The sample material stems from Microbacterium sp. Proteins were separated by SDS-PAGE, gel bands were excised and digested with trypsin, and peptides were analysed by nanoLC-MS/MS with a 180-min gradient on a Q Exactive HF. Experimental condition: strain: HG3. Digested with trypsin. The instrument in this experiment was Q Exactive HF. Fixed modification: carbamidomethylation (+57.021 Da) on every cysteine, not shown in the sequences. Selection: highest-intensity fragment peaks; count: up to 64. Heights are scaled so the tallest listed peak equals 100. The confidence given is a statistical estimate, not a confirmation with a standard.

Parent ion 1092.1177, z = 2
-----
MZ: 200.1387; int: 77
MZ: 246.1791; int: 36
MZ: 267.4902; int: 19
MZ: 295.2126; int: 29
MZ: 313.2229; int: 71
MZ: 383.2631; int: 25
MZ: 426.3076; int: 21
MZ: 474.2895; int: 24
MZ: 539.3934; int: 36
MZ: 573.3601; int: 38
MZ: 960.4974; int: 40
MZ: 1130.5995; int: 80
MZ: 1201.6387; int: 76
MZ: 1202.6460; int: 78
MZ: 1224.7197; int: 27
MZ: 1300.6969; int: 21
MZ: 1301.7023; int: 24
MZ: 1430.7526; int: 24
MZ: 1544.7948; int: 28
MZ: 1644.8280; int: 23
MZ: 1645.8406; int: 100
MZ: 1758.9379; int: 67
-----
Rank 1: AKLILTNEVAGLGSAGDVVEVK
Estimated confidence: 0.99
Monoisotopic mass: 2182.2209 Da
Matched intensity: 70%
Peak labels: 246.1791: y(2) +VK | 474.2895: y(4) +VE | 573.3601: y(5) +V | 960.4974: y(10) | 1130.5995: y(12) +GL | 1201.6387: y(13) +A | 1300.6969: y(14) +V | 1644.8280: y(17) +TNE | 200.1387: b(2) +AK | 313.2229: b(3) +L | 426.3076: b(4) +I | 539.3934: b(5) +L | 295.2126: b(3)-H2O | 1202.6460: y(13) iso1 | 1301.7023: y(14) iso1